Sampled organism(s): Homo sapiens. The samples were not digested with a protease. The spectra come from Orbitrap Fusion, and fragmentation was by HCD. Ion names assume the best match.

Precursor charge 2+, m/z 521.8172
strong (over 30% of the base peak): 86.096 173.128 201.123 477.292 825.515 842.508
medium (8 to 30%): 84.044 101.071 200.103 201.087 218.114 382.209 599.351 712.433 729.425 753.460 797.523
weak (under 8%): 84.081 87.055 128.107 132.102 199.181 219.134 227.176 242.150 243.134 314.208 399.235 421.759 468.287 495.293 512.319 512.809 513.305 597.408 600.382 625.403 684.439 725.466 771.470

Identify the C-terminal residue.
Residue: alanine (A).

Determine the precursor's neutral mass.
The value is 1041.620 Da, the product of (m/z − 1.00728) and 2.

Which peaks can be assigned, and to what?
y2 +QA = 218.114 | y5 +RLL = 600.382 | y6 +E = 729.425 | y7 +L = 842.508 | y7++ = 421.759 | b2 +SI = 201.123 | b3 +L = 314.208 | b5 +ER = 599.351 | b6 +L = 712.433 | b7 +L = 825.515 | b8++ +Q = 477.292 | y2-H2O = 200.103 | y2-NH3 = 201.087 | b8-H2O++ = 468.287 | a2 = 173.128 | a6 = 684.439 | a7 = 797.523 | p-H2O++ = 512.809 | p-NH3++ = 513.305 | internal IL-CO = 199.181 | internal IL = 227.176 | internal LQ = 242.150 | internal LE = 243.134 | internal LER = 399.235 | internal ILER = 512.319 | imm E-H2O = 84.044 | imm L/I = 86.096 | imm Q = 101.071

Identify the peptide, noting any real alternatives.
SILERLLQA [0.99]

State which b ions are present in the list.
b2, b3, b5, b6, b7 and b8.

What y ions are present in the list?
y2, y5, y6 and y7.

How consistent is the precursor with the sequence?
Against the calculated m/z of 521.8164, the error is +1.5 ppm.

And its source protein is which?
26S proteasome non-ATPase regulatory subunit 5 (PSMD5, Q16401), residues 66 to 74.